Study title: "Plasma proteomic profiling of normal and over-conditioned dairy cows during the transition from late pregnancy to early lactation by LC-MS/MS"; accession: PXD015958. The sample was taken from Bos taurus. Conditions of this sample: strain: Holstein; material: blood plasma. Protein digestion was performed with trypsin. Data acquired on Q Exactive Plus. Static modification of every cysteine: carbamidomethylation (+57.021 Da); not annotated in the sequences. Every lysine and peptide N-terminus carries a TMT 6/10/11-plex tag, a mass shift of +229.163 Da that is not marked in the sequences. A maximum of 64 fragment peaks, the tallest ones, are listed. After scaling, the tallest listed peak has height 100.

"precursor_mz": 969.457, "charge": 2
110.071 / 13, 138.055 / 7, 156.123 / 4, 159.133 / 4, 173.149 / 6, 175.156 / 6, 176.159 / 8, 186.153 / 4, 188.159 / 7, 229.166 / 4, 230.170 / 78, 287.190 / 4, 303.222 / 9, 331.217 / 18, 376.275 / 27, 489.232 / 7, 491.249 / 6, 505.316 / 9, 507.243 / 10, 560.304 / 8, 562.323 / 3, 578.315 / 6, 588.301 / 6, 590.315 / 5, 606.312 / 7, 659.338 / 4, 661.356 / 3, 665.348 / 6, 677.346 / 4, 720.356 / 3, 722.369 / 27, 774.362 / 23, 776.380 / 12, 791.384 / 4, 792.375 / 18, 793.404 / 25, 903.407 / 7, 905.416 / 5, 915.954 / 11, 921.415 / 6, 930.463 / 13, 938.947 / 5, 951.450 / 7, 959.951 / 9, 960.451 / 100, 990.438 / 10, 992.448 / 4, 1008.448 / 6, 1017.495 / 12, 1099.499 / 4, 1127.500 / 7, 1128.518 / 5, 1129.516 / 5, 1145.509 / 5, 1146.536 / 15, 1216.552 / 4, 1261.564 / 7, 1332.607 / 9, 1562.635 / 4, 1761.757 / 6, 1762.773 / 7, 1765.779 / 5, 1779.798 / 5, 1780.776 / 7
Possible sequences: unknown
Precursor neutral mass: 1936.899 Da